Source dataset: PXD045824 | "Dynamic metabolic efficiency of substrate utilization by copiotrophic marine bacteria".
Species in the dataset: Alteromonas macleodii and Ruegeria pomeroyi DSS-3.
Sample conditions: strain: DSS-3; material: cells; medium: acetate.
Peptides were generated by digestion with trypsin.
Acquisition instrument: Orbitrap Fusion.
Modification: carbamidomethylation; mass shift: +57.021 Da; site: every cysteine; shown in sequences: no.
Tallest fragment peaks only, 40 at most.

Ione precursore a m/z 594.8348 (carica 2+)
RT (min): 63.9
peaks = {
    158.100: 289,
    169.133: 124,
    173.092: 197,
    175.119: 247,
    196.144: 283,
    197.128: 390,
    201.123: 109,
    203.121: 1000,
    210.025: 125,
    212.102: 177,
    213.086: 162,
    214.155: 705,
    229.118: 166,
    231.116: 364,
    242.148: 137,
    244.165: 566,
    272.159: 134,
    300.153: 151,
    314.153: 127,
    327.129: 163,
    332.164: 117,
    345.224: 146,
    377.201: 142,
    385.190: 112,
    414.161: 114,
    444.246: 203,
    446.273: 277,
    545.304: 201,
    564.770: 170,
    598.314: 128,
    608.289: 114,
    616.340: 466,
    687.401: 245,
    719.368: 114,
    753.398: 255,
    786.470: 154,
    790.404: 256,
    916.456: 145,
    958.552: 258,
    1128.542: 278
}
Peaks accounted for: y2 +PK (244.165); y7 (687.401); y8 +V (786.470); y10 +TA (958.552); b2 +MV (231.116); b3 +T (332.164); b3-H2O (314.153); b4-H2O (385.190); a2 (203.121); internal-VTA (272.159)
Candidates:
1) MVTAVATTAVPK | very likely, 90%
Chemical formula: C52H93N13O16S | Calculated mass: 1187.6584 Da | Precursor error: -2.8 ppm | Intensity explained: 32% | Protein match: Methylcrotonyl-CoA carboxylase, beta subunit (mccB, Q5LPQ8) | Position in protein: 396-407 | Organism: Ruegeria pomeroyi | Neutral mass: 1187.655 Da | Order taken from the database: M1-V2, A6-V10, P11-K12
Looks chimeric with: QIPNDSPDYHAAELGR (3+, m/z 594.95): y1 (175.119); b2 (242.148); y3 (345.224); y5 (545.304); y6 (616.340); y7 (753.398); y8 (916.456); y10 (1128.542)